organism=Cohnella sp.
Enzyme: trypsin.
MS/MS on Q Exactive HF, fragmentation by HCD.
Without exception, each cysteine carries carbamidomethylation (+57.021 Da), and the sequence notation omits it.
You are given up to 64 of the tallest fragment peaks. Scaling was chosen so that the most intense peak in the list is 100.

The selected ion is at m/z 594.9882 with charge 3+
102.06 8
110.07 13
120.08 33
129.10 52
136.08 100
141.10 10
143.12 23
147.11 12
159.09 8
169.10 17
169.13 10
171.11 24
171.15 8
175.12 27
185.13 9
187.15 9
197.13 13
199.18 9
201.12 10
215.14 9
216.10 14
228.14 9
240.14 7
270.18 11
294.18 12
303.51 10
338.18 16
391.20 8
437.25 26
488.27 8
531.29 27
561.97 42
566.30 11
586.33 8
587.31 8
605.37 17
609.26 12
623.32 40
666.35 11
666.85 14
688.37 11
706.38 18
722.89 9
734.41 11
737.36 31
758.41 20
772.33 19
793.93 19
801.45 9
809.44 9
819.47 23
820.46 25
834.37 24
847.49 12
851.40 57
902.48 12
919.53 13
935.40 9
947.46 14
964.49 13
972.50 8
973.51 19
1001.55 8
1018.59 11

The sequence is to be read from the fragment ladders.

Neutral mass 1781.943 Da (precursor m/z 594.9882, 3+).

Stepping through the y ions from the C-terminus, beginning from water plus a proton (19.018):
y1 175.12: +156.10 = R
y2 338.18: +163.06 = Y
y3 437.25: +99.07 = V
y4 566.30: +129.05 = E
y5 623.32: +57.02 = G
y6 737.36: +114.04 = N
y7 851.40: +114.04 = N
y8 964.49: +113.09 = L/I
MH+ - last y ion: 818.46 = unidentified residues

The b series is read from the N-terminus and starts from a proton (1.007):
b? 391.20: +390.19 = unidentified residues
b? 706.38: +315.18 = unidentified residues
b? 819.47: +113.09 = L/I

These singly charged ions give only part of the sequence: (390.19 Da)(315.18 Da)LLNNGEVYR. Mass does not tell L from I, so L stands for either.

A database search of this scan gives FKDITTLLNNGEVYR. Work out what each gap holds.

FKD accounts for the 390.19 gap (calc. 390.190).
ITT accounts for the 315.18 gap (calc. 315.179).
The whole peptide comes to 1781.931 Da, against 1781.943 measured.

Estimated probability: 99%
Annotated peaks: 175.12 [y1]; 338.18 [y2]; 437.25 [y3]; 566.30 [y4]; 623.32 [y5]; 737.36 [y6]; 851.40 [y7]; 964.49 [y8]; 391.20 [b3]; 706.38 [b6]; 819.47 [b7]; 834.37 [y7-NH3]; 947.46 [y8-NH3]; 809.44 [y14-H2O++]; 587.31 [b5-H2O]; 688.37 [b6-H2O]; 801.45 [b7-H2O]; 187.15 [int. IT-CO]; 197.13 [int. IT-H2O]; 215.14 [int. IT]; 228.14 [int. LN]; 102.06 [imm E]; 120.08 [imm F]; 136.08 [imm Y]